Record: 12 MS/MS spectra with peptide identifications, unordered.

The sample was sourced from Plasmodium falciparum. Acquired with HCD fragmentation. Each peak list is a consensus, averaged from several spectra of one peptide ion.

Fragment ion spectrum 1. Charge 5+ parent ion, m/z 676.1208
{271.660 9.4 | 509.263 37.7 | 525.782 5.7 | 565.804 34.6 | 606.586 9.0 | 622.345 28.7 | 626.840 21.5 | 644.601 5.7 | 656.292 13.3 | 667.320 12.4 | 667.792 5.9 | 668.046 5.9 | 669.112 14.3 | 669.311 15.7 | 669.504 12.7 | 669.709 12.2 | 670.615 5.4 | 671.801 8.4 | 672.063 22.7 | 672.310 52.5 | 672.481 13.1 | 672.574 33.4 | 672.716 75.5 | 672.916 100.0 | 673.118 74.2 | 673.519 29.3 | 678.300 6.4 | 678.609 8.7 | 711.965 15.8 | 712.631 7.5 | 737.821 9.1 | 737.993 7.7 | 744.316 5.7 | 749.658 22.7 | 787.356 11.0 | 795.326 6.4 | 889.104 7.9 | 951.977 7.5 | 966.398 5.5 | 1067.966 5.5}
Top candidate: (itraq4)-K(itraq4)QENNDILTTNNNDYSHDNSNDNHK(itraq4), 90%
Formula: C129[13C]9H214N43[15N]3O53
Matched intensity: 59%
Annotation: 271.660 -> y3^2; 509.263 -> b6^2; 565.804 -> b7^2; 606.586 -> y14^3; 622.345 -> b8^2; 644.601 -> y15^3; 656.292 -> y10^2; 672.716 -> p-NH3^5; 672.916 -> p-NH3^5 M+1; 673.118 -> p-NH3^5 M+2; 711.965 -> y17^3; 737.821 -> y11^2; 749.658 -> y18^3; 787.356 -> y19^3; 795.326 -> y12^2; 951.977 -> b14^2; 966.398 -> y15^2

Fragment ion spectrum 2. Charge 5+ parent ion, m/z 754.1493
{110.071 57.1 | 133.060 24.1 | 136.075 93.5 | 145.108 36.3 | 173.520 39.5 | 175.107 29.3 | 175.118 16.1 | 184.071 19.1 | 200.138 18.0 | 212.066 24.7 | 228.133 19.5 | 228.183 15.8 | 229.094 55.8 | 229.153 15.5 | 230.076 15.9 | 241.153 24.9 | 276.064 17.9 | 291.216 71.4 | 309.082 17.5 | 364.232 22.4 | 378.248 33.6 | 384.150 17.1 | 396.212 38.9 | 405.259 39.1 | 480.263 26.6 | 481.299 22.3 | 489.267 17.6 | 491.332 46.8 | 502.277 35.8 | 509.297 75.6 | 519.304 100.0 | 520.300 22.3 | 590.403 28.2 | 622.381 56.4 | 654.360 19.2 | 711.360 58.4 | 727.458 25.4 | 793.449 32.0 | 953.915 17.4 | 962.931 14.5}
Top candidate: (itraq4)-HNILGNTTEYNDNNVC(cam)DLYHNM(ox)NNNINNK(itraq4), 90%
Formula: C150[13C]6H240N48[15N]2O55S2
Matched intensity: 62%
Annotation: 110.071 -> H immonium; 136.075 -> Y immonium; 145.108 -> tag ion; 200.138 -> internal NI-CO; 228.133 -> internal NI; 229.094 -> internal NN; 230.076 -> internal ND; 276.064 -> internal C(cam)D; 291.216 -> y1; 396.212 -> b2; 405.259 -> y2; 481.299 -> a3; 489.267 -> b8-H2O^2; 502.277 -> y3-NH3; 509.297 -> b3; 519.304 -> y3; 520.300 -> y3 M+1; 622.381 -> b4; 793.449 -> b6; 953.915 -> y14-NH3^2

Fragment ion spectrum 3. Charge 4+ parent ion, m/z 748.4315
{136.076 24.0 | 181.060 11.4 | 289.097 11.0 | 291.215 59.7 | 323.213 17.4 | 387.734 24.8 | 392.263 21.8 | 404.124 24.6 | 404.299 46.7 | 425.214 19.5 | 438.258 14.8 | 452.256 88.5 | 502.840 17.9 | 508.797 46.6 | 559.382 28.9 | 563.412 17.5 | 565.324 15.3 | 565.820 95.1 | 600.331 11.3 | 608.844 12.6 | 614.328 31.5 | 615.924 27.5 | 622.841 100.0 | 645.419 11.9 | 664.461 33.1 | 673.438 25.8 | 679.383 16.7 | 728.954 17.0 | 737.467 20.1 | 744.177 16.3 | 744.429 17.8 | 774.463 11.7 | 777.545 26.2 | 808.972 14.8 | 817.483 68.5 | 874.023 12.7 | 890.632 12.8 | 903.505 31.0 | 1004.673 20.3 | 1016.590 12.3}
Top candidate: (itraq4)-K(itraq4)VEEELNNIC(cam)QDILNLLTK(itraq4)K(itraq4), 99%
Formula: C120[13C]12H228N32[15N]4O39S
Matched intensity: 84%
Organism: Plasmodium falciparum
Annotation: 289.097 -> internal C(cam)Q; 291.215 -> y1; 323.213 -> b3^2; 387.734 -> b4^2; 404.124 -> internal C(cam)QD; 452.256 -> b5^2; 502.840 -> y6^2; 508.797 -> b6^2; 559.382 -> y7^2; 563.412 -> y2; 565.820 -> b7^2; 614.328 -> b8-NH3^2; 615.924 -> y8^2; 622.841 -> b8^2; 645.419 -> b3; 664.461 -> y3; 673.438 -> y9^2; 679.383 -> b9^2; 728.954 -> y10-NH3^2; 737.467 -> y10^2; 744.177 -> p-NH3^4; 744.429 -> p-NH3^4 M+1; 774.463 -> b4; 777.545 -> y4; 808.972 -> y11-NH3^2; 817.483 -> y11^2; 874.023 -> y12^2; 890.632 -> y5; 903.505 -> b5; 1004.673 -> y6; 1016.590 -> b6

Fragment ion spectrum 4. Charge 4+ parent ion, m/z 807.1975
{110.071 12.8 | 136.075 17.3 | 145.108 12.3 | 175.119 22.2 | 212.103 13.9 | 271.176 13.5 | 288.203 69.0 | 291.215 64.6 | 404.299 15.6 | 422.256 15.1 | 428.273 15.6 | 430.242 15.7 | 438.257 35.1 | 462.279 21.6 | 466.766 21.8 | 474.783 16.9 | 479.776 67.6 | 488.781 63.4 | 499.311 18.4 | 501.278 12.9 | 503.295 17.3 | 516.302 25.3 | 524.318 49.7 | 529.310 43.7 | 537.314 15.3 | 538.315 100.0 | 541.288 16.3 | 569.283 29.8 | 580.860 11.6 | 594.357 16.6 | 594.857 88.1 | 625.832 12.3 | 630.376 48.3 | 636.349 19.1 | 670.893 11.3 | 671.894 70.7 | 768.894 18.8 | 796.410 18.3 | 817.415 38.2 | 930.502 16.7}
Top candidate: (itraq4)-LSK(itraq4)EETVLATVQALQTASHLSQQADLR, 90%
Formula: C133[13C]6H237N39[15N]2O46
Matched intensity: 60%
Annotation: 110.071 -> H immonium; 145.108 -> tag ion; 175.119 -> y1; 271.176 -> y2-NH3; 288.203 -> y2; 438.257 -> b5^2; 479.776 -> b6-H2O^2; 488.781 -> b6^2; 529.310 -> b7-H2O^2; 538.315 -> b7^2; 569.283 -> y10-NH3^2; 594.857 -> b8^2; 630.376 -> b9^2; 671.894 -> b10-H2O^2; 817.415 -> y7; 930.502 -> y8

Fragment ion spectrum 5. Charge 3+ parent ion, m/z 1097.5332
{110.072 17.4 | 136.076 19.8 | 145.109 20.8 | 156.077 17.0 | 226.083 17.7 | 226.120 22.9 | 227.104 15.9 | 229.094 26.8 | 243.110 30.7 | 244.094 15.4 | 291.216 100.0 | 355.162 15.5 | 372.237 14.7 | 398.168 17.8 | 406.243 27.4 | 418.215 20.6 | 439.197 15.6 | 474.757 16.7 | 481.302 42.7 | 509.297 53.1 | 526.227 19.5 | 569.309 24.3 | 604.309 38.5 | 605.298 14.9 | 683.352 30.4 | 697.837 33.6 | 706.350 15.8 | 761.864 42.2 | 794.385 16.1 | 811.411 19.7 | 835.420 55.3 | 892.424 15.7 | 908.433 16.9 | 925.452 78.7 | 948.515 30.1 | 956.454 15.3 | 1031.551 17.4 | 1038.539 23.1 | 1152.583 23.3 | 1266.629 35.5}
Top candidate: (itraq4)-INHPNDITC(cam)ANQFNQINNINQNYDK(itraq4), 99%
Formula: C134[13C]6H216N42[15N]2O46S
Matched intensity: 81%
Annotation: 110.072 -> H immonium; 136.076 -> Y immonium; 145.109 -> tag ion; 229.094 -> internal NN; 243.110 -> internal NQ; 291.216 -> y1; 372.237 -> b2; 406.243 -> y2; 418.215 -> b6^2; 474.757 -> b7^2; 481.302 -> a3; 509.297 -> b3; 569.309 -> y3; 605.298 -> b9^2; 683.352 -> y4; 697.837 -> b11^2; 761.864 -> b12^2; 794.385 -> y5-NH3; 811.411 -> y5; 835.420 -> b6; 892.424 -> b14^2; 908.433 -> y6-NH3; 925.452 -> y6; 948.515 -> b7; 956.454 -> b15^2; 1031.551 -> b8-H2O; 1038.539 -> y7; 1152.583 -> y8; 1266.629 -> y9

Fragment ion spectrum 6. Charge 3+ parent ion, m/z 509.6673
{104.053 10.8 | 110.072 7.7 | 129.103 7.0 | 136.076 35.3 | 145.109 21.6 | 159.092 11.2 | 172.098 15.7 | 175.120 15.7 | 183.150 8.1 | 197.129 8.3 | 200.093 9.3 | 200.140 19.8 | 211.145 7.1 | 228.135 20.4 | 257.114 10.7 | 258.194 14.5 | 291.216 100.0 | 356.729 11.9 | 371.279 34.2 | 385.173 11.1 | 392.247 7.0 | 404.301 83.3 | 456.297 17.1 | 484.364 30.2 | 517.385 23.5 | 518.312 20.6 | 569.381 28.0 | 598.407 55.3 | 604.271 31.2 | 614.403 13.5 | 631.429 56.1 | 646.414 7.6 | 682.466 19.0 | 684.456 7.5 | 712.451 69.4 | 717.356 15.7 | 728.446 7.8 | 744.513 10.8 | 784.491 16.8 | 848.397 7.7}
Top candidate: (itraq4)-ILLNNAINLLK(itraq4), 99%
Formula: C65[13C]6H127N17[15N]2O17
Matched intensity: 62%
Annotation: 145.109 -> tag ion; 200.140 -> internal LN-CO; 228.135 -> internal LN; 258.194 -> b1; 291.216 -> y1; 371.279 -> b2; 404.301 -> y2; 484.364 -> b3; 517.385 -> y3; 598.407 -> b4; 614.403 -> y4-NH3; 631.429 -> y4; 684.456 -> a5; 712.451 -> b5; 744.513 -> y5

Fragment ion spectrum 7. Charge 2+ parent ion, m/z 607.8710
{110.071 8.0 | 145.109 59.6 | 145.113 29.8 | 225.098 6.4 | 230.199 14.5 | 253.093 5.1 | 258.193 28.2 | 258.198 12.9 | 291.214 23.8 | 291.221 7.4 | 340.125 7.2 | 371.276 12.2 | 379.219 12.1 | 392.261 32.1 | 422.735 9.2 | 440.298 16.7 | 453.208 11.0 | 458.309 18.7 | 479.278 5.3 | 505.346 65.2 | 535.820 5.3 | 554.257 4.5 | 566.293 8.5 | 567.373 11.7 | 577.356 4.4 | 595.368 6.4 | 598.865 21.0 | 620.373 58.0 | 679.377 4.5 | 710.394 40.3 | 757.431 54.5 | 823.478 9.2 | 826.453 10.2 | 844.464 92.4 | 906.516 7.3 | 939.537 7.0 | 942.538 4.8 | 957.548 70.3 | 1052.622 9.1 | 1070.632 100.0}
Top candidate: (itraq4)-LLSHDLTK(itraq4), 99%
Formula: C49[13C]6H95N13[15N]2O15
Matched intensity: 80%
Annotation: 110.071 -> H immonium; 145.109 -> tag ion; 225.098 -> internal SH; 230.199 -> a1; 253.093 -> internal HD; 258.193 -> b1; 291.214 -> y1; 340.125 -> internal SHD; 371.276 -> b2; 379.219 -> y5^2; 392.261 -> y2; 422.735 -> y6^2; 440.298 -> b3-H2O; 453.208 -> internal LSHD; 458.309 -> b3; 479.278 -> y7^2; 505.346 -> y3; 567.373 -> a4; 577.356 -> b4-H2O; 595.368 -> b4; 598.865 -> p-H2O^2; 620.373 -> y4; 710.394 -> b5; 757.431 -> y5; 823.478 -> b6; 826.453 -> y6-H2O; 844.464 -> y6; 906.516 -> b7-H2O; 939.537 -> y7-H2O; 957.548 -> y7

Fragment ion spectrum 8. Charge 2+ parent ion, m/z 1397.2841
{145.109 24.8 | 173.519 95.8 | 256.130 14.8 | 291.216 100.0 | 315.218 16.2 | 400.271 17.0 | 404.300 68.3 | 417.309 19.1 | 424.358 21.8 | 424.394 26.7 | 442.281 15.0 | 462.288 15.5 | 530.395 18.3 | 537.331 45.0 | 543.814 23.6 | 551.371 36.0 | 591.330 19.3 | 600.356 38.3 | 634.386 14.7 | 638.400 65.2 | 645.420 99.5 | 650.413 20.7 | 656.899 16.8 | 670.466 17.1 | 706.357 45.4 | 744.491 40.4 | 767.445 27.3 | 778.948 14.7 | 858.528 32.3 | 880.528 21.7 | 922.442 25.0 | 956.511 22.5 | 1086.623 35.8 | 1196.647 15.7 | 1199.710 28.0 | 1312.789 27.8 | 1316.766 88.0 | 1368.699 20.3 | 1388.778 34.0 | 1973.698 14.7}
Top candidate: (itraq4)-K(itraq4)IDVNNNLIIEETEIESFLK(itraq4), 99%
Formula: C117[13C]9H209N28[15N]3O39
Matched intensity: 52%
Annotation: 145.109 -> tag ion; 291.216 -> y1; 404.300 -> y2; 417.309 -> b1; 530.395 -> b2; 551.371 -> y3; 638.400 -> y4; 645.420 -> b3; 744.491 -> b4; 767.445 -> y5; 858.528 -> b5; 880.528 -> y6; 1086.623 -> b7; 1199.710 -> b8; 1312.789 -> b9; 1368.699 -> y10; 1388.778 -> p-NH3^2

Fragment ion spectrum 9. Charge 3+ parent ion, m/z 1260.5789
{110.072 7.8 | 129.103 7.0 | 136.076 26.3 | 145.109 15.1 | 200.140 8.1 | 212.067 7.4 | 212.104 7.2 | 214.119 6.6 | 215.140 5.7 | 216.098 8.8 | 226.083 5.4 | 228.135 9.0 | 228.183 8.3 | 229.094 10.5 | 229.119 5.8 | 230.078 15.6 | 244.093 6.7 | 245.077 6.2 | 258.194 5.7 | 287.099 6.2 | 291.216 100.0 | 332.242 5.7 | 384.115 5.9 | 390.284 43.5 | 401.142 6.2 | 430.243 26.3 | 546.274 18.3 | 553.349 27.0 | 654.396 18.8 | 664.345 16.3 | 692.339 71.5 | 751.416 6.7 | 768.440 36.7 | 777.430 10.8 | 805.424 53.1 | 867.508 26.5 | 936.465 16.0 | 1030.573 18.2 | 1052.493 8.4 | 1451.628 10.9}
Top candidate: (itraq4)-IGDDFIMDNNGDLVNDGNNDDNDLYVNTYVK(itraq4), 90%
Formula: C155[13C]6H243N41[15N]2O60S
Matched intensity: 83%
Annotation: 136.076 -> Y immonium; 145.109 -> tag ion; 214.119 -> internal VN; 216.098 -> internal NT; 229.094 -> internal NN; 229.119 -> internal DL; 230.078 -> internal DN; 258.194 -> b1; 287.099 -> internal NGD; 291.216 -> y1; 390.284 -> y2; 401.142 -> internal DNNG; 430.243 -> b3; 553.349 -> y3; 654.396 -> y4; 664.345 -> a5; 692.339 -> b5; 751.416 -> y5-NH3; 768.440 -> y5; 777.430 -> a6; 805.424 -> b6; 867.508 -> y6; 936.465 -> b7; 1030.573 -> y7; 1451.628 -> b12

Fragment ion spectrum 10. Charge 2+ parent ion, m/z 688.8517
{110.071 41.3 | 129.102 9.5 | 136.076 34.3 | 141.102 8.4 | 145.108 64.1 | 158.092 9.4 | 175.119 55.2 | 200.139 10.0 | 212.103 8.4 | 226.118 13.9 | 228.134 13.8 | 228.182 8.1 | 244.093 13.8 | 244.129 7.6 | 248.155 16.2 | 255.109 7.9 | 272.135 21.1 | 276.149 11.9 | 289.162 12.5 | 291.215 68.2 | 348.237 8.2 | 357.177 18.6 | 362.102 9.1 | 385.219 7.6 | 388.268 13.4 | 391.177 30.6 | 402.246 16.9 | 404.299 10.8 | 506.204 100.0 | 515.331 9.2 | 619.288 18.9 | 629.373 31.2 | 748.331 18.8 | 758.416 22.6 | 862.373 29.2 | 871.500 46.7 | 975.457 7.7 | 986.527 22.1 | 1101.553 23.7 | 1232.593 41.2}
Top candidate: (itraq4)-MDDIENIINR, 99%
Formula: C54[13C]3H97N16[15N]O20S
Matched intensity: 69%
Annotation: 145.108 -> tag ion; 158.092 -> y1-NH3; 175.119 -> y1; 200.139 -> internal NI-CO; 228.134 -> internal NI; 244.093 -> internal EN; 248.155 -> a1; 272.135 -> y2-NH3; 276.149 -> b1; 289.162 -> y2; 357.177 -> internal IEN; 385.219 -> y3-NH3; 391.177 -> b2; 402.246 -> y3; 506.204 -> b3; 515.331 -> y4; 619.288 -> b4; 629.373 -> y5; 748.331 -> b5; 758.416 -> y6; 862.373 -> b6; 871.500 -> y7; 975.457 -> b7; 986.527 -> y8; 1101.553 -> y9

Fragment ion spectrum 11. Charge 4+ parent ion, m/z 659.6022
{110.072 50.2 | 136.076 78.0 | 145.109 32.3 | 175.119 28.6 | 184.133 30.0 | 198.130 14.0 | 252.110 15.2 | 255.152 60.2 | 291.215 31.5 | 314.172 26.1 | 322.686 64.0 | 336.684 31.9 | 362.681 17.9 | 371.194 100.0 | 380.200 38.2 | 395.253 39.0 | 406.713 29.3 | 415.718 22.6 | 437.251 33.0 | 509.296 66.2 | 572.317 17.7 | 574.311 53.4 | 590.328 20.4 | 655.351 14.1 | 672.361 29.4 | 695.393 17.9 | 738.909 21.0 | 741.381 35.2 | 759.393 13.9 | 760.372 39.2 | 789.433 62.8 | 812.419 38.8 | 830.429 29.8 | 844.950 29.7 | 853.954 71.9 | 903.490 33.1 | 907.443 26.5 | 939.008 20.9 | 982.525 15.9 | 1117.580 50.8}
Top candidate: (itraq4)-IHNYSAVETSK(itraq4)PLFGEHYVR, 99%
Formula: C115[13C]6H183N31[15N]2O33
Matched intensity: 87%
Annotation: 110.072 -> H immonium; 136.076 -> Y immonium; 145.109 -> tag ion; 175.119 -> y1; 198.130 -> b2^2; 252.110 -> internal HN; 255.152 -> b3^2; 336.684 -> b4^2; 371.194 -> b5-H2O^2; 380.200 -> b5^2; 395.253 -> b2; 406.713 -> b6-H2O^2; 415.718 -> b6^2; 437.251 -> y3; 509.296 -> b3; 574.311 -> y4; 590.328 -> internal ETSK(itraq4); 655.351 -> y16^3; 672.361 -> b4; 695.393 -> y10^2; 738.909 -> y11^2; 741.381 -> b5-H2O; 759.393 -> b5; 760.372 -> y6; 789.433 -> y12^2; 812.419 -> b6-H2O; 830.429 -> b6; 844.950 -> y13-H2O^2; 853.954 -> y13^2; 903.490 -> y14^2; 907.443 -> y7; 939.008 -> y15^2; 982.525 -> y16^2; 1117.580 -> y9

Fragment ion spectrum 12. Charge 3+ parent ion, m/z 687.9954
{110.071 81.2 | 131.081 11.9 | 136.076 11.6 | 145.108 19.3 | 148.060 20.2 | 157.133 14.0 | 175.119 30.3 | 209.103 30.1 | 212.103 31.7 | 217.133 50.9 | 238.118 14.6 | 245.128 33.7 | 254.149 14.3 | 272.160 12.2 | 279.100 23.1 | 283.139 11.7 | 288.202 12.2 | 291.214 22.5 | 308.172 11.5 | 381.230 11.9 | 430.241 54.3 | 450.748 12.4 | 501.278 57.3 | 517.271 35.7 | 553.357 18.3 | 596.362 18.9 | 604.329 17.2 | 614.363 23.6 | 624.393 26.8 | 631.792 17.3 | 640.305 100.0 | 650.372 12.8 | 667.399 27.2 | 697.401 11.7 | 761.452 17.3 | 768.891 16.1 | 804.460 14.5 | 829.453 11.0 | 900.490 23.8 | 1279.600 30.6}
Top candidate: (itraq4)-LRPYMNNMDFIPFME, 90%
Formula: C91[13C]3H140N21[15N]O24S3
Matched intensity: 25%
Annotation: 136.076 -> Y immonium; 145.108 -> tag ion; 148.060 -> y1; 279.100 -> y2; 517.271 -> b7^2; 631.792 -> b9-NH3^2; 640.305 -> b9^2; 1279.600 -> b9